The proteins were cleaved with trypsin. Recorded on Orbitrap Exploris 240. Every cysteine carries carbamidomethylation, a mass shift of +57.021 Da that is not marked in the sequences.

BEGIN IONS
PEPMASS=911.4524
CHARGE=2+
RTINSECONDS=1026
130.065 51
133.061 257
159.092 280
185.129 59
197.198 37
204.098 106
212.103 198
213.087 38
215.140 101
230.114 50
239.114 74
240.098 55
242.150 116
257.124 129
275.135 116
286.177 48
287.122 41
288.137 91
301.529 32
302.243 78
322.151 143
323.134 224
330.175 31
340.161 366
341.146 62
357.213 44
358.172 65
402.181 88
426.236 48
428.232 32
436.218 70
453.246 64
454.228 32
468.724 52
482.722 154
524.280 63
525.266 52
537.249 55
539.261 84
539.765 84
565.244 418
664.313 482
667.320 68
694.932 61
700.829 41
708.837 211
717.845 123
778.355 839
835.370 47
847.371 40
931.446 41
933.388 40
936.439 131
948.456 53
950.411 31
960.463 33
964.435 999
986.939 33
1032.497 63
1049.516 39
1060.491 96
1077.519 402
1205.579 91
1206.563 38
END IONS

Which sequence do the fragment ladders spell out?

With a charge of 2+, the precursor at m/z 911.4524 amounts to 1820.890 Da as a neutral molecule.

Reading the y ions from the C-terminus, with water plus a proton (19.018) as the start:
y1 133.061: +114.043 = N
y2 204.098: +71.037 = A
y3 275.135: +71.037 = A
End of the y ladder to MH+: 1546.76 = an unassigned stretch

From the N-terminus, the b series, with one proton (1.007) as its origin:
b2 288.137: +287.130 = a gap that may be M + R, or T + W (this step gives no order)
b3 402.181: +114.044 = N
b4 565.244: +163.063 = Y
b5 664.313: +99.069 = V
b6 778.355: +114.042 = N
b7 964.435: +186.080 = W
b8 1077.519: +113.084 = L/I
b9 1205.579: +128.060 = Q

Joining the ladders at b 1205.579 and y 275.135: 342.19 = a gap that may be R + W (this step gives no order)

Sequence with mass gaps: [287.130]NYVNWLQ[342.19]AAN. Read L as L or I.

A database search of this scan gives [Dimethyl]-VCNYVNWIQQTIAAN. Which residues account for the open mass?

[Dimethyl]-VC[Carbamidomethyl] weighs 287.130, for the gap of 287.130.
QTI weighs 342.190, for the gap of 342.19.
Calculated mass 1820.888 Da; observed 1820.890 Da.

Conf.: good
Annotation: b7 (964.44), b6 (778.36), b5 (664.31), b4 (565.24), b8 (1077.52), internal QQT-H2O (340.16), Imm-W (159.09), y1 (133.06), internal QT-H2O (212.10), a7 (936.44), y3-H2O (257.12), y3 (275.14), internal IQ (242.15), y2 (204.10), internal TI (215.14), b8-NH3 (1060.49), b9 (1205.58), b2 (288.14), b3 (402.18), internal QQT (358.17), internal IA (185.13), a4 (537.25), internal QT (230.11), internal TIA (286.18), internal TIAA (357.21), internal WIQ (428.23)